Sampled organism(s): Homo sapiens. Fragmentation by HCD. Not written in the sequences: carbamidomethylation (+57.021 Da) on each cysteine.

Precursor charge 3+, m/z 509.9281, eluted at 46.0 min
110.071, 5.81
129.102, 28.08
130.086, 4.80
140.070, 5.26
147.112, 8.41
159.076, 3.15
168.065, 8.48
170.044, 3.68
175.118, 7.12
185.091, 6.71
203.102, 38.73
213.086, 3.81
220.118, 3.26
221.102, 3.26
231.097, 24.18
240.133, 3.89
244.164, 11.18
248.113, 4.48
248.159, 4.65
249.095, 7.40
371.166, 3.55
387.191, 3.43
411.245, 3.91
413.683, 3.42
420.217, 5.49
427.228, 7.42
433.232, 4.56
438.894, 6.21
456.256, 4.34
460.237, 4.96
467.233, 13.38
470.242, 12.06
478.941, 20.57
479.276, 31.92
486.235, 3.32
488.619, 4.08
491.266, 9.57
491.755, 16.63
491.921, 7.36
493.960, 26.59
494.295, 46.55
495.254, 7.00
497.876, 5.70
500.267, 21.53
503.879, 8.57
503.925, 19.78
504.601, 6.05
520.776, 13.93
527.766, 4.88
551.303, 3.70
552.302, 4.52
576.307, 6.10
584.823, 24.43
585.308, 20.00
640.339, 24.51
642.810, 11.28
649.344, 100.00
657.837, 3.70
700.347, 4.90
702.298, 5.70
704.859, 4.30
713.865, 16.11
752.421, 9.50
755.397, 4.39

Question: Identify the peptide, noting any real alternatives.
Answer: TEEKERPEREPK 0.99

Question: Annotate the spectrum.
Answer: 147.11 y_1 | 244.16 y_2 | 755.40 y_6 | 456.26 y_7++ | 520.78 y_8++ | 584.82 y_9++ | 649.34 y_10++ | 433.23 y_10+++ | 713.87 y_11++ | 231.10 b_2 | 387.19 b_6++ | 642.81 b_10++ | 129.10 y_1-H2O | 130.09 y_1-NH3 | 640.34 y_5-H2O | 576.31 y_9-NH3++ | 704.86 y_11-H2O++ | 213.09 b_2-H2O | 203.10 a_2 | 503.93 precursor-H2O+++